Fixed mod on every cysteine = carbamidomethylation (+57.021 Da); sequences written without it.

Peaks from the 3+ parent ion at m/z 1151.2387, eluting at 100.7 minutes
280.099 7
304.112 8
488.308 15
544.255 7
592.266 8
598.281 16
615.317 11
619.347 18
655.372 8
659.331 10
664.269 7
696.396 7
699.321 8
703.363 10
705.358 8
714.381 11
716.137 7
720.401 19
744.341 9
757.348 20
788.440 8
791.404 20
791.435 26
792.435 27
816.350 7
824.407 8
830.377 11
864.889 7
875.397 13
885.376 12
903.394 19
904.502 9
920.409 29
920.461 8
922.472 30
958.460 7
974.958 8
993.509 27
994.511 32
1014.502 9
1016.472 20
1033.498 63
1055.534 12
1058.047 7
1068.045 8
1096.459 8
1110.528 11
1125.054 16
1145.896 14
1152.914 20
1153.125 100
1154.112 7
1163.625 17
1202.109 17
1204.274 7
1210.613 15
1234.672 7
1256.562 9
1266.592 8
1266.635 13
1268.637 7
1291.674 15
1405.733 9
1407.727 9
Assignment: AQESNLNYIGLDGEIGCLVNGAGLAMATMDIIK (0.90)
Modifications: only the fixed ones | Molecular formula: C147H243N39O50S3 | Calculated monoisotopic mass: 3450.6833 Da | Precursor mass error: +3.2 ppm | Matched intensity: 42% | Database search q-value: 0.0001 | Neutral mass: 3450.694 Da
What each peak is:
y4	488.308
y5	619.347
y14 2+	703.363
y6	720.401
b7	757.348
y7	791.435
b8-NH3	903.394
b8	920.409
y8	922.472
y9	993.509
y9 isotope	994.511
b9-NH3	1016.472
b9	1033.498
y22 2+	1125.054
y11	1163.625
y12	1234.672
y25 2+	1266.635
y13	1291.674
y14	1405.733

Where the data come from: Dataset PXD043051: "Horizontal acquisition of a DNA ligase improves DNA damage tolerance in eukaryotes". Material from Adineta vaga was analysed. Experimental condition: material: whole animal soluble protein extract. The protease here was trypsin. The instrument in this experiment was timsTOF Pro.